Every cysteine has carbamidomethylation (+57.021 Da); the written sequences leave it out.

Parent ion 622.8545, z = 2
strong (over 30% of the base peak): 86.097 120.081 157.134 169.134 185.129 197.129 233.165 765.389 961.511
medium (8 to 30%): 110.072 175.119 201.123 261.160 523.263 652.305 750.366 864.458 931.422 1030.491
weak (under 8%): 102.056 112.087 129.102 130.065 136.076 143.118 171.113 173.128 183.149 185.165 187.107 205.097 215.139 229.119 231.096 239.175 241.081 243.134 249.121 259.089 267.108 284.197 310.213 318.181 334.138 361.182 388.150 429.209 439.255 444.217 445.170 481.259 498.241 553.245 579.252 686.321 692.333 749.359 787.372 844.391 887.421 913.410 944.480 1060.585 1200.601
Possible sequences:
1) ALVPVLEGYQR, 99%
Mods: none | Formula: C57H93N15O16 | Calculated monoisotopic mass: 1243.6925 Da | Bonds covered: 7 of 10 | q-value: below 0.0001 | Stretches of unproven order: A1-L2, G8-Q10
Peak assignments: imm L/I = 86.097; imm E = 102.056; imm R-NH3 = 112.087; imm Y = 136.076; a2 = 157.134; int. VP-CO = 169.134; y1 = 175.119; b2 = 185.129; int. VP = 197.129; int. LE-CO = 215.139; int. LE = 243.134; b3 = 284.197; int. LVP = 310.213; int. PVLE = 439.255; y8++ = 481.259; y4 = 523.263; y5 = 652.305; y6 = 765.389; y7 = 864.458; y8-NH3 = 944.480; y8 = 961.511; y9 = 1060.585
Probable second peptide in the scan: FLEEFGIVSGTSTHADR (3+, m/z 622.64): b2 = 261.160; y3 = 361.182; y4 = 498.241; y6 = 686.321; y7 = 787.372; y8 = 844.391; y9 = 931.422; y10 = 1030.491; y12 = 1200.601

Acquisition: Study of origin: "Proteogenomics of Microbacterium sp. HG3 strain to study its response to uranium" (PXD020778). Sample: Microbacterium sp. The sample: strain: HG3. Proteolysis: trypsin. Instrument used: Q Exactive HF.